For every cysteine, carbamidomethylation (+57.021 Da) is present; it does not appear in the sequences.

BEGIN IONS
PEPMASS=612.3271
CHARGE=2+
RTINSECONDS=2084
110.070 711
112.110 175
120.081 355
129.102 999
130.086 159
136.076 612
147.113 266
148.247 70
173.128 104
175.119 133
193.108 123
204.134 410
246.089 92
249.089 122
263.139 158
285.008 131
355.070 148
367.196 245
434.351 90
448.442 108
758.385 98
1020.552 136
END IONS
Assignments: 129.102 [y1-H2O] | 130.086 [y1-NH3] | 136.076 [immonium Y] | 147.113 [y1] | 204.134 [y2] | 367.196 [y3] | 758.385 [b7]
Proposed peptide: KGDVIMNVYGK
Certainty: 0.90
Chemical formula: C54H90N14O16S
Matched intensity: 51%
Bond coverage: 4 of 10
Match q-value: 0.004
Protein match: thymidine phosphorylase (pdp, S6A0K3)
Observed mass: 1222.640 Da
Order not fixed by the main ion series: K1-N7

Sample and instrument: Conditions of this sample: organism: Treponema pedis; material: cell pellet. Enzyme: trypsin. The measurements were made on Q Exactive.